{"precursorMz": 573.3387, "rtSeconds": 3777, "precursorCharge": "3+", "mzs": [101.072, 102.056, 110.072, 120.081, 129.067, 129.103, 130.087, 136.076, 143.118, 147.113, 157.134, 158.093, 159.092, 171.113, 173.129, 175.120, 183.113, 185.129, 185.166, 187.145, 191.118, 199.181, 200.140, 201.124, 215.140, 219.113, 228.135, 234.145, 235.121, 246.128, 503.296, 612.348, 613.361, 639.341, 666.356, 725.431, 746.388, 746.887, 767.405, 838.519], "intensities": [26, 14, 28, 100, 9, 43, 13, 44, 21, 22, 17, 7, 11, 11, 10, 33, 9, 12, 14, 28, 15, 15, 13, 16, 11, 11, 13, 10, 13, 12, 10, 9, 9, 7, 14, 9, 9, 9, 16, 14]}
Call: INRLDLLITYLNTR - confident
Matched intensity: 26% | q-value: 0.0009 | Protein: Caspase-8 (CASP8, Q14790) | Location: 69-82 | Precursor neutral mass: 1716.994 Da | Residues whose order the peaks leave open: I1-N2, R3-D5, L11-T13
Ion assignments: y1 = 175.120; y4 = 503.296; y5 = 666.356; y6 = 767.405; b2 = 228.135; b5 = 612.348; b6 = 725.431; b7 = 838.519; y1-NH3 = 158.093; a2 = 200.140; immonium Y = 136.076

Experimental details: Recorded for this sample: organism: Homo sapiens; hepatitis C virus; strain: Huh7.5; material: cell lysate streptavidin pull-down; extract: biotinylated proteins, streptavidin enrichment, in-gel trypsin digest. The sample was digested using trypsin. Precursors were fragmented using HCD; instrument: Q Exactive.